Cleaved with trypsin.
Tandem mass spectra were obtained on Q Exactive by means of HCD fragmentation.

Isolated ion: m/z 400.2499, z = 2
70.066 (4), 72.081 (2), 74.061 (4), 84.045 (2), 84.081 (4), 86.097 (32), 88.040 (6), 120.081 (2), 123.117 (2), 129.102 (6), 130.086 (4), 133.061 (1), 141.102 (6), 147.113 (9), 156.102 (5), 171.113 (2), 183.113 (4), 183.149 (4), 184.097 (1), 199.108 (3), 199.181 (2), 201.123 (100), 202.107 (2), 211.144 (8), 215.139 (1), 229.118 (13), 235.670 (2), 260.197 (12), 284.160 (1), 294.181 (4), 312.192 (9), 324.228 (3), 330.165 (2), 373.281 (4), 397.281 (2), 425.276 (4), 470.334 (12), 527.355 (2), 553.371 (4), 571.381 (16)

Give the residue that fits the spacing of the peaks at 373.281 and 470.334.
The distance between the peaks is 97.053, which fits the residue mass of proline (P), 97.053.

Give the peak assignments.
147.113  y1
260.197  y2
373.281  y3
470.334  y4
235.670  y4 2+
571.381  y5
229.118  b2
330.165  b3
129.102  y1-H2O
130.086  y1-NH3
553.371  y5-H2O
88.040  a1
201.123  a2
171.113  internal TP-CO
183.149  internal PL-CO
199.108  internal TP
211.144  internal PL
215.139  internal IT
294.181  internal ITP-H2O
312.192  internal ITP
324.228  internal PLL
425.276  internal ITPL
70.066  P immonium
74.061  T immonium
84.081  K-NH3 immonium
86.097  L/I immonium

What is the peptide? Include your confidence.
DITPLLK, high